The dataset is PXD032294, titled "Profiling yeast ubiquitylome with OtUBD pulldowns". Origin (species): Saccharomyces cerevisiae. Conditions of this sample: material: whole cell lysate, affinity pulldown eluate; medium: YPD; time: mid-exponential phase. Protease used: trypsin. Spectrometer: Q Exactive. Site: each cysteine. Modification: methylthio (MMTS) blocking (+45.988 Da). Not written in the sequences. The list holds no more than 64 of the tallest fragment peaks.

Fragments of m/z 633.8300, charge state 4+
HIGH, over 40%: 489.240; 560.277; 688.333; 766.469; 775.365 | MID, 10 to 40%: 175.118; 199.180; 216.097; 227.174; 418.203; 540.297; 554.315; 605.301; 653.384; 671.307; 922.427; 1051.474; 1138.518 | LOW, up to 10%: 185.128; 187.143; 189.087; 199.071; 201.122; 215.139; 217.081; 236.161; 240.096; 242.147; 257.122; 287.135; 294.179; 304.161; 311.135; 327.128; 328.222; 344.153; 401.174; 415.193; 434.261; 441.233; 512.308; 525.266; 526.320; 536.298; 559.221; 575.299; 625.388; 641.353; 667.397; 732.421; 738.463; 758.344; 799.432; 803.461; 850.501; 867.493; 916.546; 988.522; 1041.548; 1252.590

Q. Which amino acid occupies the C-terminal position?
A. Arginine [R].

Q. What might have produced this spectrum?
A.
  VPETLLITSQQALSEFSQAANER: 99%

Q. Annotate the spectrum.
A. 175.12 y1, 185.13 internal AL, 187.14 internal TL-28, 189.09 internal TS, 199.07 internal SE-18, 199.18 internal LL-28, 201.12 internal LS, 215.14 internal TL, 216.10 internal SQ, 217.08 internal SE, 227.17 internal LL, 257.12 internal QQ, 287.14 y2-17, 304.16 y2, 328.22 internal TLL, 344.15 internal SQQ, 401.17 y3-17, 415.19 internal SQQA, 418.20 y3, 441.23 internal PETL, 489.24 y4, 512.31 a5, 540.30 b5, 554.32 internal PETLL, 560.28 y5, 625.39 a6, 653.38 b6, 667.40 internal PETLLI, 671.31 y6-17, 688.33 y6, 758.34 y7-17, 766.47 b7, 775.37 y7, 922.43 y8, 1051.47 y9, 1138.52 y10